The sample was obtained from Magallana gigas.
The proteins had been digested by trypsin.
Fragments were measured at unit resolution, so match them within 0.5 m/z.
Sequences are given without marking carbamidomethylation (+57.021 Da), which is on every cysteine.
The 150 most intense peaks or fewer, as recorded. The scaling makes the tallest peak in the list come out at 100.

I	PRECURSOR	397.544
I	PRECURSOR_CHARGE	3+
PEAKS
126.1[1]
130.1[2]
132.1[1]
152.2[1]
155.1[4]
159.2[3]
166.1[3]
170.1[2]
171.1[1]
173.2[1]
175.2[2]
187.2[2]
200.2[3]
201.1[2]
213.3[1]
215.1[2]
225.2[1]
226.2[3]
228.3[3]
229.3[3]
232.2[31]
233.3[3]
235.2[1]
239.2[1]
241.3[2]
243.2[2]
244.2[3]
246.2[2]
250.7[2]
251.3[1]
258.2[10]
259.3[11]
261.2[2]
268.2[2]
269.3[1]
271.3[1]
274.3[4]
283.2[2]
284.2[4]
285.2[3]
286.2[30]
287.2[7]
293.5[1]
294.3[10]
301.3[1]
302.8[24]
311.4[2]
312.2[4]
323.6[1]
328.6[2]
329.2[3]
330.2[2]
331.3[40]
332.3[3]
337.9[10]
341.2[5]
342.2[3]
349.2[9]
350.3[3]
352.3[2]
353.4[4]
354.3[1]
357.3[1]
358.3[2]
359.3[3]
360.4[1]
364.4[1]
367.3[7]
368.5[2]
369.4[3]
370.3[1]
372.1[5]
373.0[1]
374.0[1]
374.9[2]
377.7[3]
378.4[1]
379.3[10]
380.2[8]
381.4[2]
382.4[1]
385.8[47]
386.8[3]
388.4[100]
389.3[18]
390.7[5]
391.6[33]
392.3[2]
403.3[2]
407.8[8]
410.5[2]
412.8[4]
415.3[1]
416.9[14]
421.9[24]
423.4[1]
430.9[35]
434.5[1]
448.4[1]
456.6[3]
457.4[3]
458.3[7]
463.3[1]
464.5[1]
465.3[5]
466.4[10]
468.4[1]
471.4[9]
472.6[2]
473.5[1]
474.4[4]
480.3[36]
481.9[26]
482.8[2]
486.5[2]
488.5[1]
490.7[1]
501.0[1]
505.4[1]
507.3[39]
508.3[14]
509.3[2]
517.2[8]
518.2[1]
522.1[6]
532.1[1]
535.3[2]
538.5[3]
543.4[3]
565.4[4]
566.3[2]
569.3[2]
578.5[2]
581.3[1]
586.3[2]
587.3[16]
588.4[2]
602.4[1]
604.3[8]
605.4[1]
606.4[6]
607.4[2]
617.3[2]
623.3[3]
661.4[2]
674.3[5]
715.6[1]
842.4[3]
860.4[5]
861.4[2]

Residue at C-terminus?
It is arginine (R).

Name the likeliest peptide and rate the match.
DKTLESWVGR - 0.99

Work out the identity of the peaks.
y2: 232.2
y3: 331.3
y4: 517.2
y4^2: 259.3
y5: 604.3
y5^2: 302.8
b2: 244.2
b4: 458.3
b5: 587.3
b5^2: 294.3
b6: 674.3
b6^2: 337.9
b7: 860.4
b7^2: 430.9
b8^2: 480.3
b7-H2O^2: 421.9
b8-H2O^2: 471.4
prec-H2O^3: 391.6
imm W: 159.2
y4+i: 518.2
b5+i: 588.4
y5+i: 605.4
b7+i: 861.4

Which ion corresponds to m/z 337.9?
m/z 337.9 is due to b6^2, that is, the first 6 residues (DKTLES), charge 2+.

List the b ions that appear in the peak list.
b2, b4, b5, b6, b7 and b8.

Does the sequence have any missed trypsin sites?
1, located after K2.